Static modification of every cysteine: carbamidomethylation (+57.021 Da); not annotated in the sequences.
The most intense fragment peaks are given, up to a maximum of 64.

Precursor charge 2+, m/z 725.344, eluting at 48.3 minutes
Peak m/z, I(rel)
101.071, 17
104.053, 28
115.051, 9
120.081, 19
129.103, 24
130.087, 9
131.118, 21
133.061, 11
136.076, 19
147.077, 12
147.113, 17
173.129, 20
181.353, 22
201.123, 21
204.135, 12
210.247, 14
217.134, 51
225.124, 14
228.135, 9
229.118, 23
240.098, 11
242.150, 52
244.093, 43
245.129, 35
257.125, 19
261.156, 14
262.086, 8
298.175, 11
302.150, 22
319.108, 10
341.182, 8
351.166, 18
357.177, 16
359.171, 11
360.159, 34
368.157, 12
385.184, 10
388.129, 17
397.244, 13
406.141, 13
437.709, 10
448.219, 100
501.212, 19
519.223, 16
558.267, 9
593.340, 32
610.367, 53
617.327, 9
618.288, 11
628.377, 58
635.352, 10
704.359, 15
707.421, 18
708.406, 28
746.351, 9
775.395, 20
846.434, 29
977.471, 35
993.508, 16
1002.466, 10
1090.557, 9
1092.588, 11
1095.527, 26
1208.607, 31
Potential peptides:
1. CTGSIVQQQPFGGA 0.99
Modified residues: only the fixed ones
Elemental formula: C61H96N18O21S
Intensity explained: 21%
Source protein: Multifunctional fusion protein (LOC116293545, A0A6P8HW32)
Position in protein: 501-514
Specificity: one end was not made by the enzyme
Order not fixed by the main ion series: C1-T2, F11-G12, G13-A14
Peaks accounted for:
- 101.071: imm Q
- 120.081: imm F
- 147.077: y2
- 262.086: b2
- 319.108: b3
- 351.166: y4
- 388.129: b4-H2O
- 406.141: b4
- 448.219: y5
- 501.212: b5-H2O
- 519.223: b5
- 618.288: b6
- 746.351: b7
- 1002.466: b9

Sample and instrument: Sample origin: Actinia fragacea. Experimental condition: extract: SDT buffer protein extract, trypsin digest. The enzyme used for digestion was trypsin. Mass spectrometer: Q Exactive HF. Fragmentation method: HCD.